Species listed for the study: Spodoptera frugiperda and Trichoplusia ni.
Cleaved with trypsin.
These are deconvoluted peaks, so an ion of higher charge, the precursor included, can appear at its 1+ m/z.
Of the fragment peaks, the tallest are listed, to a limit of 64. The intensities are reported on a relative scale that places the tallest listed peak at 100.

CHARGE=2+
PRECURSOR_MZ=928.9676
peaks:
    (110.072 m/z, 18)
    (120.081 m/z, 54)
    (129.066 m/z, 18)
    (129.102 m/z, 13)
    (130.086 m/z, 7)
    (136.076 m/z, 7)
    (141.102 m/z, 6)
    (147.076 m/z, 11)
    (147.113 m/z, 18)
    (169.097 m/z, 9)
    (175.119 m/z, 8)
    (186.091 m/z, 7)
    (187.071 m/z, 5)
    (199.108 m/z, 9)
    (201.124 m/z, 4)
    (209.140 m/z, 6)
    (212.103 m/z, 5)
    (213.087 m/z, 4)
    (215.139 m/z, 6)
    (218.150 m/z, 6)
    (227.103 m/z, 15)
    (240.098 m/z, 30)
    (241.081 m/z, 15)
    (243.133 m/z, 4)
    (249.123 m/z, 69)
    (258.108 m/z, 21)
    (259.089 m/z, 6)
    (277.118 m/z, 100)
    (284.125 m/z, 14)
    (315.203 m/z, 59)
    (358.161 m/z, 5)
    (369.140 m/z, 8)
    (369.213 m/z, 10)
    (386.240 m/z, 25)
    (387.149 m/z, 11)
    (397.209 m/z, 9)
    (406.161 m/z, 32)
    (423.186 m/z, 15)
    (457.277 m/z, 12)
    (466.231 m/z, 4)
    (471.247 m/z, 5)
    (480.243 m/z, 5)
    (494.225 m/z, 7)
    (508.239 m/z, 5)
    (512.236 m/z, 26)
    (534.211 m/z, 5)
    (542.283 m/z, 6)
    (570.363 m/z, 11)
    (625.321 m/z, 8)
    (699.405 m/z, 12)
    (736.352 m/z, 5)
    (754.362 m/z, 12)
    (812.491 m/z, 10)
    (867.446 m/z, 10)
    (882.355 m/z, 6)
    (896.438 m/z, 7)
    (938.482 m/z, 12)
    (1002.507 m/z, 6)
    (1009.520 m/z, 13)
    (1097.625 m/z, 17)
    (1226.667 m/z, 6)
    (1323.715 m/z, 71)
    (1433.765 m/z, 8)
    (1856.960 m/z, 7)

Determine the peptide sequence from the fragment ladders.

The precursor sits at m/z 928.9676 with charge 2+, so the neutral mass is 1855.921 Da.

y series from the C-terminal end, starting value H2O + H+ (19.018):
y1 147.113: +128.095 = K
y2 218.150: +71.037 = A
y3 315.203: +97.053 = P
y4 386.240: +71.037 = A
y5 457.277: +71.037 = A
y6 570.363: +113.086 = L/I
y7 699.405: +129.042 = E
y8 812.491: +113.086 = L/I
y(n) 1097.625: +285.134 = a gap that could be E + R, or V + W
y(n) 1226.667: +129.042 = E
y(n) 1323.715: +97.048 = P
Intact peptide (MH+) less the final y ion: 533.21 = an open gap

Take a proton (1.007) as the start and read the b series from the N-terminus:
b2 277.118: +276.111 = a gap that could be E + F
b3 406.161: +129.043 = E

The complement of y 1323.715 lies 128.06 from b 406.161: Q

From these steps alone: [276.111]EQPE[285.134]LELAAPAK. Each L may be isoleucine.

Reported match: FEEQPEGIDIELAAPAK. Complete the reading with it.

Gap 276.111 -> FE (276.111)
Gap 285.134 -> GID (285.132)
Whole peptide: calculated 1855.920 Da, measured 1855.921.

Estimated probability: 99%
Marked peaks: immonium F at 120.081, y1-H2O at 129.102, y1-NH3 at 130.086, internal AP-CO at 141.102, y1 at 147.113, internal AP at 169.097, internal EG at 187.071, internal PE-CO at 199.108, y2-NH3 at 201.124, internal IE-CO at 215.139, y2 at 218.150, internal PE at 227.103, internal EQ-H2O at 240.098, internal IE at 243.133, a2 at 249.123, internal EQ at 258.108, b2 at 277.118, internal PEG at 284.125, y3 at 315.203, internal DIE at 358.161, internal EEQ-H2O at 369.140, y4-NH3 at 369.213, y4 at 386.240, internal EEQ at 387.149, internal PEGI at 397.209, b3 at 406.161, y5 at 457.277, internal IDIE at 471.247, internal PEGID at 512.236, y6 at 570.363, internal PEGIDI at 625.321, y7 at 699.405, y8 at 812.491, y11 at 1097.625, y12 at 1226.667, y13 at 1323.715, y14-H2O at 1433.765